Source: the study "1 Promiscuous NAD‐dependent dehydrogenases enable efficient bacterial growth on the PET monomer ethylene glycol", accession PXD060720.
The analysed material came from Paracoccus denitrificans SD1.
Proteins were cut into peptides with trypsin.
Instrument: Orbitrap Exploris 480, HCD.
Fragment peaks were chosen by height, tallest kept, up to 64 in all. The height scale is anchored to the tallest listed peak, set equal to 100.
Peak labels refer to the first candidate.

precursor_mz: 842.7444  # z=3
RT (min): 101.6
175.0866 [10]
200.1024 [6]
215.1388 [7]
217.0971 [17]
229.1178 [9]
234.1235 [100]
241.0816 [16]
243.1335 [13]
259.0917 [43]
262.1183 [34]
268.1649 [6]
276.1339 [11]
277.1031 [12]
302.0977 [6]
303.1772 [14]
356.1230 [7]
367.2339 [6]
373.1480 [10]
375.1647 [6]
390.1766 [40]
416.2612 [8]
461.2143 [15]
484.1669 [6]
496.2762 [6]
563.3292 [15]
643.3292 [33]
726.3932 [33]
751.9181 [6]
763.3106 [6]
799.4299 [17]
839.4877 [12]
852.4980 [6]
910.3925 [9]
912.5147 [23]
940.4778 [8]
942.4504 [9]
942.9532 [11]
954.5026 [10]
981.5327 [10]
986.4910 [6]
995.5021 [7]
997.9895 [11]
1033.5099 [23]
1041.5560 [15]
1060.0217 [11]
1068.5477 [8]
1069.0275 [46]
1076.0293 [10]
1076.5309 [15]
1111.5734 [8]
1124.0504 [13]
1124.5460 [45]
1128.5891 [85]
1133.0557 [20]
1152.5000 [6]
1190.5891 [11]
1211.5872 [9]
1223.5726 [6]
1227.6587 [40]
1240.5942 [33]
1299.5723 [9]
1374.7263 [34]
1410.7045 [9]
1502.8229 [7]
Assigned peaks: y2 +EE 277.1031, y6 643.3292, y7 +R 799.4299, y8 +L 912.5147, y9 +E 1041.5560, y10 +S 1128.5891, y11 +V 1227.6587, y12 +F 1374.7263, y13 +K 1502.8229, y13^2+ 751.9181, y16^2+ +DFD 940.4778, y17^2+ +D 997.9895, y18^2+ +A 1033.5099, y19^2+ +A 1069.0275, y20^2+ +Q 1133.0557, b2 +NF 262.1183, b3 +Q 390.1766, b4 +A 461.2143, b10 1152.5000, b11 +F 1299.5723, b16^2+ 942.4504, b19^2+ +PGL 1076.0293, y2-H2O 259.0917, y10-NH3 1111.5734, y19-H2O^2+ 1060.0217, y20-H2O^2+ 1124.0504, y20-NH3^2+ 1124.5460, b3-NH3 373.1480, a2 234.1235, internal-QA 200.1024, internal-EL-CO 215.1388, internal-VE 229.1178, internal-EL 243.1335, internal-PGL 268.1649, internal-FQ 276.1339, internal-ADD 302.0977, internal-PGLV 367.2339, internal-PGLVE 496.2762, b16^2+ M+1 942.9532, b19^2+ M+1 1076.5309
Peptide: NFQAADDFDKFVSELRPGLVEE (confident, 99%)
Modified residues: none
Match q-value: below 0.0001
From protein: Transcriptional repressor NrdR (nrdR, A1B2B8)
Position in protein: 133-154
Measured neutral mass: 2525.211 Da
Stretches of unproven order: N1-F2, D7-D9, P17-L19